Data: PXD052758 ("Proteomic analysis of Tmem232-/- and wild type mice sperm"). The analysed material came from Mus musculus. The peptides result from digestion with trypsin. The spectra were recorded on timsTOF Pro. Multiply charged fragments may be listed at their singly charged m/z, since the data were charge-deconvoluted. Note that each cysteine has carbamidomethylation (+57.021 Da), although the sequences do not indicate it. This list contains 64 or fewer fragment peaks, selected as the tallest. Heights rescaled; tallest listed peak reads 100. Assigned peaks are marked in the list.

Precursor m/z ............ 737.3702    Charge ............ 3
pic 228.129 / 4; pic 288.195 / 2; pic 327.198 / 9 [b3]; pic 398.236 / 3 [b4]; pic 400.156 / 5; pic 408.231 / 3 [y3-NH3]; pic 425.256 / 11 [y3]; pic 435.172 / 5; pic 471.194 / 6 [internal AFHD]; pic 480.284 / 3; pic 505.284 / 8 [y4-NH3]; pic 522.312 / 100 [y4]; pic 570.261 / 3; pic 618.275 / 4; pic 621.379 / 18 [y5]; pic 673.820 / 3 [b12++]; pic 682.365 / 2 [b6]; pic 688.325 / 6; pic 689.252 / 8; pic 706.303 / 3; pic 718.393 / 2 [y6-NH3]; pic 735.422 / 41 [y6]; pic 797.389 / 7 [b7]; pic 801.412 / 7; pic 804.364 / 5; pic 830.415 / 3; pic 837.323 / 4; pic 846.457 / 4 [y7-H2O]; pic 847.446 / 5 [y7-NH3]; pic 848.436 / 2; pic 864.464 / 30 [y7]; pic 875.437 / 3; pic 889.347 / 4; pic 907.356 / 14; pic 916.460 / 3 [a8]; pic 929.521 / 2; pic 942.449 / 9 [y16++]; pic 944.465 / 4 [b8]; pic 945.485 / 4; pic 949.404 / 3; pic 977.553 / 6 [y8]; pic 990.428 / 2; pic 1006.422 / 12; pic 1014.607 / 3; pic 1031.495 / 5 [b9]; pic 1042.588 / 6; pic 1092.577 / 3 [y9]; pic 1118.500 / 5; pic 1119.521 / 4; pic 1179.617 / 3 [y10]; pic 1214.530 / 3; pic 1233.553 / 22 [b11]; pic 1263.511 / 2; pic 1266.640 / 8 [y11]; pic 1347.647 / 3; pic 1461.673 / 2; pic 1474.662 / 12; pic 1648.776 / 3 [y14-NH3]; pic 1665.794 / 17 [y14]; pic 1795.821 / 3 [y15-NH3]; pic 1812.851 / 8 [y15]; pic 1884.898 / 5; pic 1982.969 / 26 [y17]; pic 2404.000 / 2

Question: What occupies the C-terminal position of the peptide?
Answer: Arginine, R.

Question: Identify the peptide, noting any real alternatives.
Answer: NLVAFHDFSSDLENVPHLR (very strong, 99%)

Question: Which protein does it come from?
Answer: Prolargin (Prelp, Q9JK53), residues 331 to 349.

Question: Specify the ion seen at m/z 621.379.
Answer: m/z: 621.379 | Ion: y5 | Description: the last 5 residues (VPHLR), charge 1+